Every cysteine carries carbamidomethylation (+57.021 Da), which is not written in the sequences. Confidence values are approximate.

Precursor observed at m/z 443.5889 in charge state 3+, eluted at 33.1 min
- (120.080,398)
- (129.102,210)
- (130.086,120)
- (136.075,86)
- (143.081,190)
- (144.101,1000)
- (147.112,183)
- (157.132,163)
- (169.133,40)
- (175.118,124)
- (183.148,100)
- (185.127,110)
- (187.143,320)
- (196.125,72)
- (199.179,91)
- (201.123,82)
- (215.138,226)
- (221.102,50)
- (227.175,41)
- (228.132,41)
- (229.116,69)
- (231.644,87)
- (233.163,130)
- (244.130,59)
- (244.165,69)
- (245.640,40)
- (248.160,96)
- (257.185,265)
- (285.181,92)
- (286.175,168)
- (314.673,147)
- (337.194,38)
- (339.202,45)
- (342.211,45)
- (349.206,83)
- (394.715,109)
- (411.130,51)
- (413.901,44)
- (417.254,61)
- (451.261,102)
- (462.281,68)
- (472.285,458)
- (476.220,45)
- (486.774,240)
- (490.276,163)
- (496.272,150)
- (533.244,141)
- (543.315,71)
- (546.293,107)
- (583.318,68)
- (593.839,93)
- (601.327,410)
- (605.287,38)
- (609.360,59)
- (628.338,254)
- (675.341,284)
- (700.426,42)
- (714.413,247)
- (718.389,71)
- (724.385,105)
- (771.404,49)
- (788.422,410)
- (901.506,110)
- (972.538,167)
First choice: AATLAILEENRK (very strong)
Mods: none
Bonds covered: 9 of 11
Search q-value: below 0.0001
Protein match: Calponin-homology (CH) domain-containing protein (cpt-2, G5ECS9)
Location: 505-516
Species: Caenorhabditis elegans
Precursor neutral mass: 1327.745 Da
Annotated peaks:
- (120.080,398) ?
- (129.102,210) y1-H2O
- (130.086,120) y1-NH3
- (136.075,86) ?
- (143.081,190) b2
- (144.101,1000) ?
- (147.112,183) y1
- (157.132,163) ?
- (169.133,40) ?
- (175.118,124) ?
- (183.148,100) ?
- (185.127,110) ?
- (187.143,320) ?
- (196.125,72) ?
- (199.179,91) ?
- (201.123,82) ?
- (215.138,226) ?
- (221.102,50) ?
- (227.175,41) ?
- (228.132,41) ?
- (229.116,69) ?
- (231.644,87) ?
- (233.163,130) ?
- (244.130,59) b3
- (244.165,69) ?
- (245.640,40) ?
- (248.160,96) ?
- (257.185,265) ?
- (285.181,92) ?
- (286.175,168) ATL internal
- (314.673,147) ?
- (337.194,38) ?
- (339.202,45) b4-H2O
- (342.211,45) ?
- (349.206,83) ?
- (394.715,109) y6++
- (411.130,51) ?
- (413.901,44) ?
- (417.254,61) y3
- (451.261,102) y7++
- (462.281,68) ?
- (472.285,458) ?
- (476.220,45) ?
- (486.774,240) y8++
- (490.276,163) ?
- (496.272,150) ?
- (533.244,141) ?
- (543.315,71) y9++
- (546.293,107) y4
- (583.318,68) ?
- (593.839,93) y10++
- (601.327,410) ?
- (605.287,38) ?
- (609.360,59) ?
- (628.338,254) ?
- (675.341,284) y5
- (700.426,42) ?
- (714.413,247) ?
- (718.389,71) ?
- (724.385,105) ?
- (771.404,49) ?
- (788.422,410) y6
- (901.506,110) y7
- (972.538,167) y8

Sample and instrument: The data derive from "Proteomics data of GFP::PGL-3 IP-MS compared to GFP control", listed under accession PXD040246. Sample origin: Caenorhabditis elegans. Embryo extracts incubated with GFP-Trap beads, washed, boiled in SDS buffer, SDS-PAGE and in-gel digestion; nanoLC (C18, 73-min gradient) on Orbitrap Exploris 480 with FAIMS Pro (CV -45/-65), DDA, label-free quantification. Experimental condition: material: embryos; treatment: heat stress (26 °C); extract: GFP-Trap immunoprecipitation. The proteins were cleaved with trypsin. Instrument used: Orbitrap Exploris 480. Fragmentation used: HCD.